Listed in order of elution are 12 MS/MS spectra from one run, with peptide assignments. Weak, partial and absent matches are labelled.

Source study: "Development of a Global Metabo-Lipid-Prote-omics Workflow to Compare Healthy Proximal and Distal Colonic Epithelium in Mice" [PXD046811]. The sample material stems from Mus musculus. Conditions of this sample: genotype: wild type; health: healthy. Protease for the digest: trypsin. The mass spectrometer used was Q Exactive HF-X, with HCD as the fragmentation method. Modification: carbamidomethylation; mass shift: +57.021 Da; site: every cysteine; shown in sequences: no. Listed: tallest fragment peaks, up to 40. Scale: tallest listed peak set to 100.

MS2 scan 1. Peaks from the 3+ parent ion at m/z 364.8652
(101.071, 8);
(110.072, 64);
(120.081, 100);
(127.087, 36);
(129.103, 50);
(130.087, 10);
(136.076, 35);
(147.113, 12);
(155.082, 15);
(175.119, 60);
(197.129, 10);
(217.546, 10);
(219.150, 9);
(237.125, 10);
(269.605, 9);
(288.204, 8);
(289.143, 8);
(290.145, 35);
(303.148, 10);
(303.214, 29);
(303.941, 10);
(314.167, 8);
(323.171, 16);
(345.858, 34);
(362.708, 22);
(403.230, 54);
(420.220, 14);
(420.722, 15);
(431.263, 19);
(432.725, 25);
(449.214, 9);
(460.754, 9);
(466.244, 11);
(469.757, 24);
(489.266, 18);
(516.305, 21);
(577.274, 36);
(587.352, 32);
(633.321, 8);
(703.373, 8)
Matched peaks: y1+ +R at 175.119, y2+ +D at 290.145, y3+ +L at 403.230, b3+ +YRE at 449.214, b4+ +Q at 577.274, b4++ at 289.143, b2-NH3+ at 303.148, immonium Q at 101.071, immonium Y at 136.076
Rank 1: YREQLLDR [almost certain, 99%]
Mass error: +1.3 ppm; Explained intensity: 28%; Measured neutral mass: 1091.574 Da; Stretches of unproven order: Y1-E3

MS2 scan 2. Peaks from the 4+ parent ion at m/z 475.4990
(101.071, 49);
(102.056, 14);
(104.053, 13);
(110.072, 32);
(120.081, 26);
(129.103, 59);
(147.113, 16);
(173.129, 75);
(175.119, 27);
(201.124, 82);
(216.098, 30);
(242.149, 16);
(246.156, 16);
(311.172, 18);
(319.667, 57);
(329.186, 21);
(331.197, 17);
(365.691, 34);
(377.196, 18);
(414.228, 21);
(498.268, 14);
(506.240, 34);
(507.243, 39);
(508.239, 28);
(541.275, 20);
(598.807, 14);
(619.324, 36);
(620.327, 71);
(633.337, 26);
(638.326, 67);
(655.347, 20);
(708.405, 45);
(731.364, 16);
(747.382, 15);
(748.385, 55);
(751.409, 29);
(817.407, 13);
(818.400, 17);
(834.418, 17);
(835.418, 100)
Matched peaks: y1+ +K at 147.113, y3+ +PS at 331.197, y11++ at 619.324, b2++ +KK at 129.103, b6-H2O+ at 731.364, b10-NH3++ at 598.807, immonium E at 102.056, immonium H at 110.072, immonium F at 120.081
Rank 1: KKFEESIHDVAFHPSK [highly likely, 90%]
Mass error: -0.9 ppm; Explained intensity: 17%; Measured neutral mass: 1897.967 Da; Stretches of unproven order: F3-E5, S6-H13, P14-S15

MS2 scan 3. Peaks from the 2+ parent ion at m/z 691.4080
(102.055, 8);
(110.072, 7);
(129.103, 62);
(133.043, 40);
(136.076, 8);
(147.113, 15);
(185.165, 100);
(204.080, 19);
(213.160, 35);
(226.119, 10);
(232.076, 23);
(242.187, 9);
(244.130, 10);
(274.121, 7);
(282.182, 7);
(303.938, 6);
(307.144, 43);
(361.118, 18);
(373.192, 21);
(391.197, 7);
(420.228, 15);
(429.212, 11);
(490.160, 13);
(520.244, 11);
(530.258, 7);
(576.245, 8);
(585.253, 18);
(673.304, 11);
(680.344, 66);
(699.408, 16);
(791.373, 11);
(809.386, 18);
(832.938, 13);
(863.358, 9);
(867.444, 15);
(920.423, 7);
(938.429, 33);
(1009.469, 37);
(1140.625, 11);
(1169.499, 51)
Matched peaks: y1+ +K at 147.113, y6+ at 699.408, y10+ at 1140.625, b2+ +LK at 242.187, y1-H2O+ at 129.103, y2-NH3+ at 244.130, immonium E at 102.055
Rank 1: LKEAQLPVIENK [highly likely, 90%]
Mass error: +2.7 ppm; Explained intensity: 16%; Measured neutral mass: 1380.801 Da; Stretches of unproven order: L1-K2, E3-L6, P7-N11

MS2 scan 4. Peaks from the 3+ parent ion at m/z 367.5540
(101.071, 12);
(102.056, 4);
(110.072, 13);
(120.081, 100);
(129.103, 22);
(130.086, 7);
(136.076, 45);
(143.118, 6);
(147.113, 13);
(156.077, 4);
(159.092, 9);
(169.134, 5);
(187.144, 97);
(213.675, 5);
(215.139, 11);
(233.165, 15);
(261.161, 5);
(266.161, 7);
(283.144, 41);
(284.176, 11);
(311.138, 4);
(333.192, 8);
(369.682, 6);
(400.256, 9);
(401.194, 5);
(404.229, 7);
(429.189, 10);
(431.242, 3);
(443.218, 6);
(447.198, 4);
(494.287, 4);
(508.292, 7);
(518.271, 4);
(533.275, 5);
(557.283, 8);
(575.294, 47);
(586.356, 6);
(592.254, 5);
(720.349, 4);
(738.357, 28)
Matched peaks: y1+ +K at 147.113, y2+ +W at 333.192, y3+ +A at 404.229, y4+ +E at 533.275, y8++ at 494.287, y1-H2O+ at 129.103, y1-NH3+ at 130.086, b3-H2O++ at 169.134, immonium E at 102.056, immonium W at 159.092
Rank 1: LKLVNEAWK [highly likely, 90%]
Mass error: +1.1 ppm; Explained intensity: 14%; Measured neutral mass: 1099.640 Da; Stretches of unproven order: K2-N5
Likely interfering peptide: TLFYGSFHK [z=3] - b2+ at 215.139, y3+ at 431.242, y4+ at 518.271, y5+ at 575.294, y6+ at 738.357

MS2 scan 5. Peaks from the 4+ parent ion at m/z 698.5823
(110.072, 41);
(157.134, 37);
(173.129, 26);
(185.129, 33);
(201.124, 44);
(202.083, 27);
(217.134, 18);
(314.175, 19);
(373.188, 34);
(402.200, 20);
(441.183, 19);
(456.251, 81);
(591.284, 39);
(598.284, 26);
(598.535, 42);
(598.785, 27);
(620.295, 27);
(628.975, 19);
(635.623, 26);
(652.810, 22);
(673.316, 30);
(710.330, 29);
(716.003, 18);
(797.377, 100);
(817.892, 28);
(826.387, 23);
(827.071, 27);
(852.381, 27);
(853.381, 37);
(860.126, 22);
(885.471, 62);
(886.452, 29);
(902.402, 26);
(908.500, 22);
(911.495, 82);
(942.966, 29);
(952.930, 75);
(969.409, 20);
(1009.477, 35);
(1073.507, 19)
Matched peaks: y12++ at 652.810, y16++ at 902.402, y17++ +T at 952.930, y17+++ at 635.623, y18++ +I at 1009.477, y18+++ at 673.316, y19++ +Q at 1073.507, y19+++ at 716.003, y21+++ +PF at 797.377, y22+++ +S at 826.387, b2+ +IS at 201.124, b4+ +NS at 402.200, a2+ at 173.129, internal PFQ at 373.188, immonium H at 110.072
Rank 1: ISNSPFQITTCTHSGASPRPPCGYR [highly likely, 90%]
Mass error: +1.2 ppm; Explained intensity: 39%; Measured neutral mass: 2790.300 Da; Stretches of unproven order: I1-S2, P5-F6, T10-H13, S14-R25

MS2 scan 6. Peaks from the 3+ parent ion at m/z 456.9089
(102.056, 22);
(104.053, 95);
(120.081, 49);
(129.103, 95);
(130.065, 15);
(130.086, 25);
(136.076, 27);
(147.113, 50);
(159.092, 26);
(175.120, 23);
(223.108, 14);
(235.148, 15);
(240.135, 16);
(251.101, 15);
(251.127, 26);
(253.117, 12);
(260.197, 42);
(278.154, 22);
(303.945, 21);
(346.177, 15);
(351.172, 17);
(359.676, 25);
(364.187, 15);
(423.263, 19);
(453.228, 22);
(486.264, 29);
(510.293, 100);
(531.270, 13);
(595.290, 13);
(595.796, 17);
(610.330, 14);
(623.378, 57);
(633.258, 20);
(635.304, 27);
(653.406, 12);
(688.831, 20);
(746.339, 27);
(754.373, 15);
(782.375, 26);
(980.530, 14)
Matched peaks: y1+ +K at 147.113, y2+ +I at 260.197, y3+ +Y at 423.263, y4+ +S at 510.293, y5+ +L at 623.378, y8+ +DEL at 980.530, b5+ at 633.258, b6+ +L at 746.339, y1-H2O+ at 129.103, y1-NH3+ at 130.086, y10-H2O++ at 610.330, internal SY-CO at 223.108, internal SY at 251.101, internal LSY-H2O at 346.177, internal LSY at 364.187, immonium E at 102.056, immonium M at 104.053, immonium Y at 136.076
Rank 1: MEKDELLSYIK [almost certain, 99%]
Mass error: +3.1 ppm; Explained intensity: 59%; Measured neutral mass: 1367.705 Da; Stretches of unproven order: M1-K3, D4-E5

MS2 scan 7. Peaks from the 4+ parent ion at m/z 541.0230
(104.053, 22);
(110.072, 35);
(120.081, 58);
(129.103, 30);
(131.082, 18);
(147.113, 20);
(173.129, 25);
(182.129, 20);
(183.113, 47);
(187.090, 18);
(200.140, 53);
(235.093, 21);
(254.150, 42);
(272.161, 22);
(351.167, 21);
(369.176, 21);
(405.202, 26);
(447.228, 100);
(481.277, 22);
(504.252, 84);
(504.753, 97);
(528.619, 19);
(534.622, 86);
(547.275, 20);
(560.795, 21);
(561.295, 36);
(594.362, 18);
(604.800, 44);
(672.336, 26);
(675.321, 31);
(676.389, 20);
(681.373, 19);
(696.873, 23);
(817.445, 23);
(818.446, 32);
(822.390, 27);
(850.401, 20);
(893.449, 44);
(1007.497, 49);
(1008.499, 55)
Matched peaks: y5+ at 681.373, y7+ +PD at 893.449, y7++ at 447.228, y10++ +DSL at 604.800, b6-H2O+ at 675.321, b7-H2O+ at 822.390, immonium H at 110.072, immonium F at 120.081
Rank 1: EANIHQFIDSLPDKYNTR [about even, 60%]
Measured neutral mass: 2160.063 Da

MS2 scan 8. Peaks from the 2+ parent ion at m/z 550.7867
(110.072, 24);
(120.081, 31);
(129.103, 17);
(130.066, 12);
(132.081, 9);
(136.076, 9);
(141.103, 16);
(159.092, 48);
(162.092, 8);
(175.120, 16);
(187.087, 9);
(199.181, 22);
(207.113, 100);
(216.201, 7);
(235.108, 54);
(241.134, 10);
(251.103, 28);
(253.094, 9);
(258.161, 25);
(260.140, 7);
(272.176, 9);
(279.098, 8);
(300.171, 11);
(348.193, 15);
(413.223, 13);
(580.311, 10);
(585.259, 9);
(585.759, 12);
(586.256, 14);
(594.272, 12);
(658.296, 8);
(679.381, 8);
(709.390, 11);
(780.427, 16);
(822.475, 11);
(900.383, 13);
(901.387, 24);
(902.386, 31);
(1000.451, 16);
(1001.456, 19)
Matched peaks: y6+ at 709.390, y7+ +I at 822.475, b2+ +DY at 279.098, y1-H2O+ at 129.103, a2+ at 251.103, immonium F at 120.081, immonium Y at 136.076
Rank 1: DYINLFSTK [highly likely, 90%]
Mass error: +3.5 ppm; Explained intensity: 16%; Measured neutral mass: 1099.559 Da; Stretches of unproven order: D1-Y2, N4-K9

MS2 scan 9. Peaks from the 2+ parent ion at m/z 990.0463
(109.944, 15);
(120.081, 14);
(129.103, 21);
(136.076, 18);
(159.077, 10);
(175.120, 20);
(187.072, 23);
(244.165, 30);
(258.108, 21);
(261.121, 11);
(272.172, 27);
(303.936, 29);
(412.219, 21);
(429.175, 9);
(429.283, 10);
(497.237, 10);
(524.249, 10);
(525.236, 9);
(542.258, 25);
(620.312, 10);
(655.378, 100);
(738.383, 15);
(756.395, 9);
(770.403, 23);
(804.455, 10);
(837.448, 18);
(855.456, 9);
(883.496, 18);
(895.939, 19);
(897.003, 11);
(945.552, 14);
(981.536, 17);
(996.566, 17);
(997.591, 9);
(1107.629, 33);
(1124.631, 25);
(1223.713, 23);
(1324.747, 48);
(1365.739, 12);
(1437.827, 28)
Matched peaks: y2+ +PK at 244.165, y4+ +GK at 429.283, y6+ +PE at 655.378, y7+ +D at 770.403, y8+ +L at 883.496, y9+ +I at 996.566, y10+ +Q at 1124.631, y11+ +V at 1223.713, y12+ +T at 1324.747, y13+ +L at 1437.827, y17++ at 897.003, b2+ +DA at 187.072, b5+ +GQG at 429.175, b6+ +L at 542.258, b8+ +LT at 756.395, b9+ +V at 855.456, y1-H2O+ at 129.103, b6-H2O+ at 524.249, b6-NH3+ at 525.236, b8-H2O+ at 738.383, b9-H2O+ at 837.448, a2+ at 159.077, p-NH3++ at 981.536, internal PEGK at 412.219
Rank 1: DAGQGLLTVQILDPEGKPK [almost certain, 99%]
Mass error: +2.3 ppm; Explained intensity: 66%; Measured neutral mass: 1978.078 Da; Stretches of unproven order: D1-A2, G3-G5, P14-E15, G16-K17, P18-K19

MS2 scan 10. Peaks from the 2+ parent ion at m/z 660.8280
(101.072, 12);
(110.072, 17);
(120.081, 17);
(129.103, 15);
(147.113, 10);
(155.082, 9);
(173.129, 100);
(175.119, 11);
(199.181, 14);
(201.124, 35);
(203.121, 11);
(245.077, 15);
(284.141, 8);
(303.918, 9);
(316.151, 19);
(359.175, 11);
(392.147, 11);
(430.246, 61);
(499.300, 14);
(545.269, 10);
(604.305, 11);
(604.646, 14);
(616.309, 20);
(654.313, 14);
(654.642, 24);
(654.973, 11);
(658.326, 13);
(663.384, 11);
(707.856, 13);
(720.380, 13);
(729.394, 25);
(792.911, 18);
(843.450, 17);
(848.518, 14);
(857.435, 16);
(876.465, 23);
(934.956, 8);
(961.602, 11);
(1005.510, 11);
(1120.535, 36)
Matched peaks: y1+ +K at 147.113, y3+ +PW at 430.246, y4+ +D at 545.269, y5+ +A at 616.309, y6+ +L at 729.394, y7+ +F at 876.465, y8+ +E at 1005.510, y9+ +D at 1120.535, b2+ +SL at 201.124, b3+ +D at 316.151, y1-H2O+ at 129.103, a2+ at 173.129, internal DE at 245.077, internal PW at 284.141, internal DEF at 392.147, immonium F at 120.081
Rank 1: SLDEFLADPWK [almost certain, 99%]
Mass error: +1.3 ppm; Explained intensity: 57%; Measured neutral mass: 1319.641 Da; Stretches of unproven order: S1-L2, P9-W10

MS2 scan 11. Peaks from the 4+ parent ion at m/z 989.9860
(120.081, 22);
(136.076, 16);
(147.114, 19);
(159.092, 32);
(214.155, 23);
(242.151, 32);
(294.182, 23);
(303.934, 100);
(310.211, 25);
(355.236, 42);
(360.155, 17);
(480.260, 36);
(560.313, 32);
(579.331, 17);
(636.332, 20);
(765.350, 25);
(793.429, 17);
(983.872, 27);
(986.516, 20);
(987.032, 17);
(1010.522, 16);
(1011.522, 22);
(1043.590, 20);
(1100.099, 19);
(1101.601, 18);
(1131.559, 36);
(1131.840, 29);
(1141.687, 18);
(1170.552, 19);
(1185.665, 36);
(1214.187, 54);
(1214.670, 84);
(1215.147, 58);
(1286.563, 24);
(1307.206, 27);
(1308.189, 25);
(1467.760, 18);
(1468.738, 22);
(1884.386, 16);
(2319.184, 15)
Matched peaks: y1+ +K at 147.114, y2+ +F at 294.182, y3+ +W at 480.260, y4+ +V at 579.331, y8+ at 1010.522, y9+ +C at 1170.552, y12++ +PFD at 765.350, b8+ at 793.429, b10+ +FA at 1011.522, b21++ at 1100.099, internal LQI at 355.236, internal PFD at 360.155, immonium F at 120.081, immonium W at 159.092
Rank 1: LHALAEGTFAPLTALSHLQINDNPFDCTCGIVWFK [highly likely, 90%]
Mass error: -6.1 ppm; Explained intensity: 29%; Measured neutral mass: 3955.915 Da; Stretches of unproven order: L1-T8, F9-A10, P11-N21, D22-N23, P24-D26, T28-I31

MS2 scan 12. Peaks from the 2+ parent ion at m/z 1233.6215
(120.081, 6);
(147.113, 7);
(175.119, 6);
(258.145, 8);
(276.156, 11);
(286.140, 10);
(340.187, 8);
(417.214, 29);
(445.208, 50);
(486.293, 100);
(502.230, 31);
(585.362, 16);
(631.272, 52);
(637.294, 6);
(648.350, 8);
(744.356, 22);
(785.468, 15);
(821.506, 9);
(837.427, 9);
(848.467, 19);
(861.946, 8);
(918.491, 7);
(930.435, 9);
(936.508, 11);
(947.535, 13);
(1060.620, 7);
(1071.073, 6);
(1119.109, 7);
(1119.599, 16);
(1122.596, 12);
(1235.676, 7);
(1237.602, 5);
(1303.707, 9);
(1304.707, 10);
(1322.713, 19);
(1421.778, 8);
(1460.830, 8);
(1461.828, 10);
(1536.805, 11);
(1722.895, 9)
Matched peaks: y1+ +K at 147.113, y2+ +E at 276.156, y4+ +PL at 486.293, y5+ +V at 585.362, y8+ +DHV at 936.508, y9+ +W at 1122.596, y10+ +L at 1235.676, y11+ +S at 1322.713, y12+ +V at 1421.778, y13+ +D at 1536.805, y14+ +W at 1722.895, y14++ at 861.946, y15++ +I at 918.491, b4+ at 445.208, b5+ +G at 502.230, b6+ +E at 631.272, b7+ +I at 744.356, b8+ +W at 930.435, y2-H2O+ at 258.145, y11-H2O+ at 1304.707, a4+ at 417.214, internal VGE at 286.140, internal PLE at 340.187, immonium F at 120.081
Rank 1: (pyro)-QSFVGEIWDVSLWDHVVPLEK [almost certain, 99%]
Mass error: +0.7 ppm; Explained intensity: 75%; Measured neutral mass: 2465.228 Da; Stretches of unproven order: Q1-V4, D14-V16, P18-L19
Likely interfering peptide: ITVNTFPPQVHLLPPPSEELALNELVSLTCLVR [z=3] - y1+ at 175.119, y5+ at 648.350, y7+ at 848.467, y8+ at 947.535, y9+ at 1060.620, y11+ at 1303.707, b13+ at 1460.830